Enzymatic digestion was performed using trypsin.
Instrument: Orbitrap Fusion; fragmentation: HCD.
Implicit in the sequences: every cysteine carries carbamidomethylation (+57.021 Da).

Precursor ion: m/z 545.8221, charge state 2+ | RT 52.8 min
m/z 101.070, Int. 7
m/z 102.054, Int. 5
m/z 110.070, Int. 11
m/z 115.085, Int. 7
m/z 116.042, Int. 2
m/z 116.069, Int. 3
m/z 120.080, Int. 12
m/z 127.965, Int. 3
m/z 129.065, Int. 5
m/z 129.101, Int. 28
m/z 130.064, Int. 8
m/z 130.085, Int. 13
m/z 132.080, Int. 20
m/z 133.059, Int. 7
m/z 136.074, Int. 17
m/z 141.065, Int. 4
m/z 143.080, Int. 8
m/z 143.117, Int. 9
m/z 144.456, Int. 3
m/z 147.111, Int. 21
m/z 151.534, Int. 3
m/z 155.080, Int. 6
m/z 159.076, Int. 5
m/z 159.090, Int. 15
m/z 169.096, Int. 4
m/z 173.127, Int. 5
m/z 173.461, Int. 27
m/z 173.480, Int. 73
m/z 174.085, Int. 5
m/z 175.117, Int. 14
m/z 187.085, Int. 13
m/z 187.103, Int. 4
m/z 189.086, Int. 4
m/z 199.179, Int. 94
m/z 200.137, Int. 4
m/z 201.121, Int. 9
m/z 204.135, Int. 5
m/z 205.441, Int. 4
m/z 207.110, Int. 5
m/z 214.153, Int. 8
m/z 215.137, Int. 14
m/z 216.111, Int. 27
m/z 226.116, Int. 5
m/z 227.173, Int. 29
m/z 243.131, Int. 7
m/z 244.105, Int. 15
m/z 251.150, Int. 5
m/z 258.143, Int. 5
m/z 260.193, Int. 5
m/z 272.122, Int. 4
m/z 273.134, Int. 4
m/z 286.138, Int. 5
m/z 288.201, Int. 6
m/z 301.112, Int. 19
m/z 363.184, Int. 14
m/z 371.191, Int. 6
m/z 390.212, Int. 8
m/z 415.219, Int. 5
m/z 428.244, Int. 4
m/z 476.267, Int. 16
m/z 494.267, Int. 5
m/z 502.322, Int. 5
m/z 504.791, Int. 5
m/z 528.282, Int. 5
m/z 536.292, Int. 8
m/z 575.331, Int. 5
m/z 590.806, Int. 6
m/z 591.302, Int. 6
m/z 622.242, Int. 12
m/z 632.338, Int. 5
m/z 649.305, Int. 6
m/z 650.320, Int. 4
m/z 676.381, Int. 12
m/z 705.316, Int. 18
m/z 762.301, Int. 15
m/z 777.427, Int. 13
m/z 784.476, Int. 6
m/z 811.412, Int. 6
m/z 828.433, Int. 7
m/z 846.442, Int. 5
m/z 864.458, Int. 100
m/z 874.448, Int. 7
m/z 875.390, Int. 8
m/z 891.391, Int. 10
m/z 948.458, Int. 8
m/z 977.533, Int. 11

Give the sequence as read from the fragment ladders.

Charge 2+ and m/z 545.8221 put the neutral mass of the precursor at 1089.630 Da.

In the y series, reading runs from the C-terminus and begins at water plus a proton (19.018):
y1 147.111: +128.093 = K
y3 363.184: +216.073 = a gap that may be D + T, or E + S (this step gives no order)
y4 476.267: +113.083 = L/I
y5 575.331: +99.064 = V
y6 676.381: +101.050 = T
y7 777.427: +101.046 = T
y8 864.458: +87.031 = S
y9 977.533: +113.075 = L/I
Intact peptide (MH+) less the final y ion: 113.10 = L/I

So far the sequence reads LLSTTVL[gap 216.073]K, with masses in place of the unread parts. Read L as L or I.

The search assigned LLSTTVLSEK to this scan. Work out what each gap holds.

216.073 = SE (calculated 216.075)
Whole peptide: calculated 1089.628 Da, measured 1089.630.

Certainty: secure
Ions assigned: 147.111 y1, 363.184 y3, 476.267 y4, 575.331 y5, 676.381 y6, 777.427 y7, 864.458 y8, 977.533 y9, 227.173 b2, 129.101 y1-H2O, 130.085 y1-NH3, 258.143 y2-H2O, 846.442 y8-H2O, 199.179 a2, 102.054 immonium E